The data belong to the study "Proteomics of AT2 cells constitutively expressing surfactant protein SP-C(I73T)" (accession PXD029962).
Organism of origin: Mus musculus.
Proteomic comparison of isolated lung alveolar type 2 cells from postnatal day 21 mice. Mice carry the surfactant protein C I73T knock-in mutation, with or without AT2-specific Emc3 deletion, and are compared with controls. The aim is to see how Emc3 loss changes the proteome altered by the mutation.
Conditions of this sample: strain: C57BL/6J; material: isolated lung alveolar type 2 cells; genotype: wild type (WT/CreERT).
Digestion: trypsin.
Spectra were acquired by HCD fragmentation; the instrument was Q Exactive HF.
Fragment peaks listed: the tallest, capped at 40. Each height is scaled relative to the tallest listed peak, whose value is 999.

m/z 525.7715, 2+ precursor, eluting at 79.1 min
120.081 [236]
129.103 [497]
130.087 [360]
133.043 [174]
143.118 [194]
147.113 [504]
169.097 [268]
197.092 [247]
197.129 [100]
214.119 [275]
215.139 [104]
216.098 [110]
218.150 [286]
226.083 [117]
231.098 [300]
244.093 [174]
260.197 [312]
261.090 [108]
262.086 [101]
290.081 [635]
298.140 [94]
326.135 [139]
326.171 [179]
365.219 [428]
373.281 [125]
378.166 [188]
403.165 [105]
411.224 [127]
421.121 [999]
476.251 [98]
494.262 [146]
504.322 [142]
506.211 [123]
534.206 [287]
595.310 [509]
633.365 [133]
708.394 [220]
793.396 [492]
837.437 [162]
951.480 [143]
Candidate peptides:
1. SGIC(cam)EMILK (0.99)
Mods: carbamidomethylation on C4
Precursor mass error: +3.3 ppm
Share of listed intensity explained: 42%
Backbone bonds with an ion: 6 of 8
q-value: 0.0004
Measured neutral mass: 1049.528 Da
What each peak is: y1-H2O = 129.10, y1-NH3 = 130.09, Imm-C(cam) = 133.04, y1 = 147.11, y2 = 260.20, y3 = 373.28, int IC(cam)E = 403.17, int C(cam)EM = 421.12, y4 = 504.32, int IC(cam)EM = 534.21, y5 = 633.37, y6 = 793.40